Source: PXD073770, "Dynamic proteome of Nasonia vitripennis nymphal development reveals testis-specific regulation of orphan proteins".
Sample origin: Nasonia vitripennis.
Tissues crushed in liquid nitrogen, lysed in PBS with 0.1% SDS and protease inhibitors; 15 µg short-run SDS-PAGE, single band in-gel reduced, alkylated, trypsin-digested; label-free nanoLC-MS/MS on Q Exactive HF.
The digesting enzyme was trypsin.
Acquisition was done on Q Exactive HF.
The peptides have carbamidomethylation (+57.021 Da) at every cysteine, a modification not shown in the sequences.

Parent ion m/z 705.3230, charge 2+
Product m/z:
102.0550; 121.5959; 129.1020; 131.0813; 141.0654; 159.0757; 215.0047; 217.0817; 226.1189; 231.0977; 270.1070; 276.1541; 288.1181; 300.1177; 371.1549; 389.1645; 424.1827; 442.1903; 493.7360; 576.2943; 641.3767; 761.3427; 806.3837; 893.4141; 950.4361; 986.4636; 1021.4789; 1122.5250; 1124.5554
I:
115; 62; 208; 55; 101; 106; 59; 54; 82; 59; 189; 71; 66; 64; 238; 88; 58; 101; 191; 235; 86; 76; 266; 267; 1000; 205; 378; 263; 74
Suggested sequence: ASETAGSTESNVEK (firm)
PTMs: none
Calculated mass: 1408.6318 Da
Share of listed intensity explained: 80%
Bonds covered: 8 of 13
Stretches of unproven order: A1-S2, T8-E9, S10-V12, E13-K14
Matched peaks:
102.0550  immonium E
129.1020  y1-H2O
131.0813  a2
141.0654  b2-H2O
159.0757  b2
217.0817  int. SE
231.0977  int. ET
270.1070  b3-H2O
276.1541  y2
288.1181  b3
371.1549  b4-H2O
389.1645  b4
442.1903  b5-H2O
576.2943  y5
806.3837  y7
893.4141  y8
950.4361  y9
1021.4789  y10
1122.5250  y11